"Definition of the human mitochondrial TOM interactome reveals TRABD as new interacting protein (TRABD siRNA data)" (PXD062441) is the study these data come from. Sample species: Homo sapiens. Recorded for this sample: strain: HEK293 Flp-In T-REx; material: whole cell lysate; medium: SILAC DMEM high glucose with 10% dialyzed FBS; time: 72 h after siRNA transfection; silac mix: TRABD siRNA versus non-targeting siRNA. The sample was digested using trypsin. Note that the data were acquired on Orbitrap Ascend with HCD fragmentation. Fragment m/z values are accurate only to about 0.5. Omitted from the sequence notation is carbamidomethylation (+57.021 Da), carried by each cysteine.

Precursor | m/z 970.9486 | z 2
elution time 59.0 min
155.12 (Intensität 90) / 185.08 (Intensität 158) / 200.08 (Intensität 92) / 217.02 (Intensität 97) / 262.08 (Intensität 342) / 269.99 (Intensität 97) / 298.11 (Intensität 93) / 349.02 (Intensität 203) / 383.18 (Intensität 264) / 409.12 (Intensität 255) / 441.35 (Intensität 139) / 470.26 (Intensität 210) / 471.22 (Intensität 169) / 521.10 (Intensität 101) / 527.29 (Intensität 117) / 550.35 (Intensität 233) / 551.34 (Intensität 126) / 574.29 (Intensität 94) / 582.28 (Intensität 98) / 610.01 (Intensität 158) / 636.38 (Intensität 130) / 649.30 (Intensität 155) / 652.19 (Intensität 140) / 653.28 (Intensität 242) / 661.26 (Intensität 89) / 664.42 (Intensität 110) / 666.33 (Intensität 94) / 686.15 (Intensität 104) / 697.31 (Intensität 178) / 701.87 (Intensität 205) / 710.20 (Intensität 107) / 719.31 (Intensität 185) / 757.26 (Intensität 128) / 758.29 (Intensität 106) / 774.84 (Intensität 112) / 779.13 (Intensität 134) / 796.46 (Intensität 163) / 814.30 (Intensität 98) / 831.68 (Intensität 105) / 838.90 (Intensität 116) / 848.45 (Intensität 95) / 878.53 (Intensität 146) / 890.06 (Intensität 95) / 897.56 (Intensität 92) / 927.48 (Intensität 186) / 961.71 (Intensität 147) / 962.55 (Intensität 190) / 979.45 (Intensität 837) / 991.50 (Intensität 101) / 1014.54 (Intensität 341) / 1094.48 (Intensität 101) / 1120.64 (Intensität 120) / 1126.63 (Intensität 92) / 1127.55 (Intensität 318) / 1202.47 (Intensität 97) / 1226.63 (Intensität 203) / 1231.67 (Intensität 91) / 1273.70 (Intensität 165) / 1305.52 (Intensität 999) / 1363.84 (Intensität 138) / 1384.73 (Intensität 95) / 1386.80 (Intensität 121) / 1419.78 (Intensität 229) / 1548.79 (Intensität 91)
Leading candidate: FNFLNPNDPYHAYYR[Label:13C(6)15N(4)]
Probability: 99%
Alternatives: none close
Modified residues: a heavy SILAC label on R15
Chemical formula: C86[13C]6H119N19[15N]4O24
Theoretical neutral mass: 1939.8881 Da
Intensity explained: 32%
Bond coverage: 10 of 14
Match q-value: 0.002
Species: Homo sapiens
Neutral mass: 1939.883 Da
Interpreted peaks:
155.12 (Intensität 90) n/a / 185.08 (Intensität 158) y1+ / 200.08 (Intensität 92) n/a / 217.02 (Intensität 97) n/a / 262.08 (Intensität 342) b2+ / 269.99 (Intensität 97) n/a / 298.11 (Intensität 93) n/a / 349.02 (Intensität 203) n/a / 383.18 (Intensität 264) n/a / 409.12 (Intensität 255) b3+ / 441.35 (Intensität 139) n/a / 470.26 (Intensität 210) n/a / 471.22 (Intensität 169) n/a / 521.10 (Intensität 101) n/a / 527.29 (Intensität 117) n/a / 550.35 (Intensität 233) n/a / 551.34 (Intensität 126) n/a / 574.29 (Intensität 94) n/a / 582.28 (Intensität 98) y4+ / 610.01 (Intensität 158) n/a / 636.38 (Intensität 130) b5+ / 649.30 (Intensität 155) n/a / 652.19 (Intensität 140) n/a / 653.28 (Intensität 242) y10++ / 661.26 (Intensität 89) n/a / 664.42 (Intensität 110) n/a / 666.33 (Intensität 94) n/a / 686.15 (Intensität 104) n/a / 697.31 (Intensität 178) n/a / 701.87 (Intensität 205) n/a / 710.20 (Intensität 107) y11++ / 719.31 (Intensität 185) y5+ / 757.26 (Intensität 128) n/a / 758.29 (Intensität 106) n/a / 774.84 (Intensität 112) n/a / 779.13 (Intensität 134) n/a / 796.46 (Intensität 163) n/a / 814.30 (Intensität 98) n/a / 831.68 (Intensität 105) n/a / 838.90 (Intensität 116) n/a / 848.45 (Intensität 95) n/a / 878.53 (Intensität 146) n/a / 890.06 (Intensität 95) n/a / 897.56 (Intensität 92) y14++ / 927.48 (Intensität 186) n/a / 961.71 (Intensität 147) n/a / 962.55 (Intensität 190) n/a / 979.45 (Intensität 837) y7+ / 991.50 (Intensität 101) n/a / 1014.54 (Intensität 341) n/a / 1094.48 (Intensität 101) y8+ / 1120.64 (Intensität 120) n/a / 1126.63 (Intensität 92) n/a / 1127.55 (Intensität 318) n/a / 1202.47 (Intensität 97) n/a / 1226.63 (Intensität 203) n/a / 1231.67 (Intensität 91) n/a / 1273.70 (Intensität 165) n/a / 1305.52 (Intensität 999) y10+ / 1363.84 (Intensität 138) n/a / 1384.73 (Intensität 95) n/a / 1386.80 (Intensität 121) n/a / 1419.78 (Intensität 229) n/a / 1548.79 (Intensität 91) n/a